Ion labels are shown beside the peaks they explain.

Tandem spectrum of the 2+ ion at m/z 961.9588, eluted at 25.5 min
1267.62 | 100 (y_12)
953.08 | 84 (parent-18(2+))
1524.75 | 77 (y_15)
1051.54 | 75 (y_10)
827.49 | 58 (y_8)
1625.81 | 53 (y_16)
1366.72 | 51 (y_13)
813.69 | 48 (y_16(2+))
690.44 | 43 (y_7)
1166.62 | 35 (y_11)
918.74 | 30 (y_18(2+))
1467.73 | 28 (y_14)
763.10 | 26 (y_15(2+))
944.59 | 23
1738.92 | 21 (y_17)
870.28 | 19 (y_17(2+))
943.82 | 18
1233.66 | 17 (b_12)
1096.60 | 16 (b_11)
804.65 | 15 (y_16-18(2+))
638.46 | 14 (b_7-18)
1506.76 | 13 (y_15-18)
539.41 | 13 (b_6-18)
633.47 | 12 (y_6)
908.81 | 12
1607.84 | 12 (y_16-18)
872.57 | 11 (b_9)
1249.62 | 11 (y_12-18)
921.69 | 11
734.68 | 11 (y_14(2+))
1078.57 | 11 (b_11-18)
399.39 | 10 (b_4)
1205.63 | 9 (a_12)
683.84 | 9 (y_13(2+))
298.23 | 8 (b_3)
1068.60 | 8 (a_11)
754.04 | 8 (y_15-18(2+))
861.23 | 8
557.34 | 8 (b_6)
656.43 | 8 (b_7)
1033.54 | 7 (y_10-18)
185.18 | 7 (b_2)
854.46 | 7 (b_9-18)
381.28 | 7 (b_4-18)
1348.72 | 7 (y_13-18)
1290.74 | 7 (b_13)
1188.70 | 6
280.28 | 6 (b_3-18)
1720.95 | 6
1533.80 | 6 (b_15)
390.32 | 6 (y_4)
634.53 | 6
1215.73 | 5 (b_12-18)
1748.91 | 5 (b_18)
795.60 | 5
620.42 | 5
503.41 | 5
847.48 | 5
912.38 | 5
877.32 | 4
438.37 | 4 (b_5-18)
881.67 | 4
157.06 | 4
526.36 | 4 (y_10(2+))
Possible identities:
- SPLTGTVTDSHHGGWSGAR (almost certain)
Monoisotopic mass: 1921.9031 Da
Intensity explained: 89%

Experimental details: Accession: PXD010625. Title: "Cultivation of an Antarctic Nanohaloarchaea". Sample conditions: run type: fraction series; organism: Candidatus Nanohaloarchaeum antarcticus with Halorubrum lacusprofundi (enrichment co-culture); material: cells (whole cell protein extract); extract: SDS-PAGE gel slice, in-gel trypsin digest; fraction: gel slice 52-95 kDa. Proteolysis: trypsin. The peptides were measured on Orbitrap Fusion Lumos. MS2 resolution: low (0.5 m/z tolerance).